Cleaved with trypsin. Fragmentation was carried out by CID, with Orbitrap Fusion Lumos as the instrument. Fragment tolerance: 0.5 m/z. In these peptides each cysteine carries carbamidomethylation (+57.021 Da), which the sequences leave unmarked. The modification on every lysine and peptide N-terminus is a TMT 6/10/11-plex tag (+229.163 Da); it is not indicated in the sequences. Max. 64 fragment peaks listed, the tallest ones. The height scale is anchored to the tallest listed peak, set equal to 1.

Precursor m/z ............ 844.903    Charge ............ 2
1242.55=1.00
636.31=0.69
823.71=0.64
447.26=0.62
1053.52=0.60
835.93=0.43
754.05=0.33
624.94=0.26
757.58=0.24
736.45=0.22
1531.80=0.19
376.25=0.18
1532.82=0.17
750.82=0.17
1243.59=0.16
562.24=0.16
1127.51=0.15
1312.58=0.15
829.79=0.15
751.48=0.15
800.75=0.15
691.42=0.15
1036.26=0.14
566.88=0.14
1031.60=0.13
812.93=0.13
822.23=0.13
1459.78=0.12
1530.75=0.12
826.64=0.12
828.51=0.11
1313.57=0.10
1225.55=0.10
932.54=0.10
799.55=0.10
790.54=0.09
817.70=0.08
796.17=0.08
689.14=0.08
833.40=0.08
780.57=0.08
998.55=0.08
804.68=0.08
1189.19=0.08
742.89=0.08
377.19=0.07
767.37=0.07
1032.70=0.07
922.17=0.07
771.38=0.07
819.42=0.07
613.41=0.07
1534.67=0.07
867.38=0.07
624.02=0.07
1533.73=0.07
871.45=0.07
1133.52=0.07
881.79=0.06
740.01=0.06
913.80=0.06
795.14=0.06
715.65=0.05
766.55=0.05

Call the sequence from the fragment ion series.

Given a precursor m/z of 844.903 and a charge of 2+, the neutral mass equals 1687.791 Da.

y series, C-terminal end first, starting from the mass of water plus a proton (19.018):
y1 376.25: +357.23 = K(+229.16)
y ion 562.24: +185.99 = possibly W, or A + D, or E + G, or S + V
y ion 691.42: +129.18 = E
y ion 1053.52: +362.10 = an unresolved gap
y ion 1225.55: +172.03 = possibly A + T, or D + G
y ion 1312.58: +87.03 = S
Gap between the last y ion and the whole peptide (MH+): 376.22 = F with the terminal +229.16

b-ion ladder, read starting at the N-terminus, from a single proton (1.007):
b ion 636.31: +635.30 = an unresolved gap
b ion 867.38: +231.07 = possibly A + C(+57.02)
b ion 998.55: +131.17 = M
b ion 1127.51: +128.96 = E
b ion 1242.55: +115.04 = D
b ion 1313.57: +71.02 = A
The last b ion falls 357.22 short of MH+ minus water, which corresponds to K(+229.16)

What the steps support is FS(172.03 Da)(231.07 Da)MEDAK; they leave the rest open.

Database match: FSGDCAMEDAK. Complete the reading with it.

GD accounts for the 172.03 gap (calc. 172.048).
C[Carbamidomethyl]A accounts for the 231.07 gap (calc. 231.068).
Whole peptide: calculated 1687.795 Da, measured 1687.791.

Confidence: very strong, 99%
Fragment ions: y1 = 376.25; y2 or y6++ = 447.26; y3 = 562.24; y9++ = 613.41; b4 = 636.31; y4 = 691.42; parent-H2O++ = 835.93; b6 = 867.38; b7 = 998.55; y7 = 1053.52; b8 = 1127.51; y9 = 1225.55; b9 = 1242.55; b9 M+1 = 1243.59; y10 = 1312.58; b10 = 1313.57